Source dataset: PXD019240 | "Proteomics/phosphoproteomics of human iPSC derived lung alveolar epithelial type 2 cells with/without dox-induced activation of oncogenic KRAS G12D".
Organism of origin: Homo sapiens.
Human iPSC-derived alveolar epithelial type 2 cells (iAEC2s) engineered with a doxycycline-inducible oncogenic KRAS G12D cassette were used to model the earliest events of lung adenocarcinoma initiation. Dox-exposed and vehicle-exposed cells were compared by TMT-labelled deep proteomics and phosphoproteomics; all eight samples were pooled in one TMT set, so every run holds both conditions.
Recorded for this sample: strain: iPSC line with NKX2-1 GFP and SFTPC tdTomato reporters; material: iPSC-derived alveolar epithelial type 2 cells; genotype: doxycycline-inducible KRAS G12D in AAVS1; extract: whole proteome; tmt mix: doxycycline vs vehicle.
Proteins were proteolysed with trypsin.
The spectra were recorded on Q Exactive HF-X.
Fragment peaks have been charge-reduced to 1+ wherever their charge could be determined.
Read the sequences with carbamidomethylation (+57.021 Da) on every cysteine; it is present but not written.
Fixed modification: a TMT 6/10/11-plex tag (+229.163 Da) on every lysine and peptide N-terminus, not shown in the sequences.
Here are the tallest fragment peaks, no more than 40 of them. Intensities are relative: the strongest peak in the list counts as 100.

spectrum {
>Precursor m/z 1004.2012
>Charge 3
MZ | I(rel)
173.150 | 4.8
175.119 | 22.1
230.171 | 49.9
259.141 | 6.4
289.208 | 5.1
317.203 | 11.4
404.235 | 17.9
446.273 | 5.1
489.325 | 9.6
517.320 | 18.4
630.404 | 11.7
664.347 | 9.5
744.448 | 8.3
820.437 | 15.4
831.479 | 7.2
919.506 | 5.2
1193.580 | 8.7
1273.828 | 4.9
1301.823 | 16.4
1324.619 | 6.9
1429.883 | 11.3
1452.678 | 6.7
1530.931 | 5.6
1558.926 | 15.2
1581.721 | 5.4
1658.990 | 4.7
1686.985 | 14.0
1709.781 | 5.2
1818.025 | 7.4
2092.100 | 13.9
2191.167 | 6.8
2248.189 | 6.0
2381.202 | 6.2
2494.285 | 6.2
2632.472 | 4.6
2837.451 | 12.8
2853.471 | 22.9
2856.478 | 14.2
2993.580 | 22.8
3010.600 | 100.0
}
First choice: SSIINSLKQEQMCNVGVSMGLTR (99%)
Modifications: only the fixed ones; Molecular formula: C120[13C]8H222N34[15N]2O40S3; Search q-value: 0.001; Protein: Guanine nucleotide-binding protein-like 3 (GNL3, Q9BVP2); Protein positions: 268-290
Explained peaks: y1 (175.119); cleaved tag (230.171); y2-NH3 (259.141); a1 (289.208); b1 (317.203); b2 (404.235); y4 (446.273); a3 (489.325); b3 (517.320); b4 (630.404); y6 (664.347); b5 (744.448); y8 (820.437); b6 (831.479); y9 (919.506); y11 (1193.580); a8 (1273.828); b8 (1301.823); y12 (1324.619); b9 (1429.883); y13 (1452.678); a10 (1530.931); b10 (1558.926); y14 (1581.721); a11 (1658.990); b11 (1686.985); y15 (1709.781); b12 (1818.025); b14 (2092.100); b15 (2191.167); b16 (2248.189); y19 (2381.202); y20 (2494.285); parent (3010.600)